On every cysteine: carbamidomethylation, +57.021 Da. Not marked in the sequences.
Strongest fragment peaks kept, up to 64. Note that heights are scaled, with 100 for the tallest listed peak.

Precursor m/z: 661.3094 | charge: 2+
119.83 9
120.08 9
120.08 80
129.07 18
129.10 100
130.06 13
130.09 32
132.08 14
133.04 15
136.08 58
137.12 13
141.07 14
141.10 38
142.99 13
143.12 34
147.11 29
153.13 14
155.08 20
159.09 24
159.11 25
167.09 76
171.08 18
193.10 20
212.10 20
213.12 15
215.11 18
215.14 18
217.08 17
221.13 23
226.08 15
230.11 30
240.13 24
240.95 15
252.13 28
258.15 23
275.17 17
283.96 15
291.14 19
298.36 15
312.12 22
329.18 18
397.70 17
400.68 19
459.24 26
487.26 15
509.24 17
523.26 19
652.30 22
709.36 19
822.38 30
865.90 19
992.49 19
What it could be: none found

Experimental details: The specimen is from Plasmodium berghei anka. Sample details: strain: ANKA; extract: anti-HA co-immunoprecipitation. Expect fragment mass errors of up to 0.5 m/z.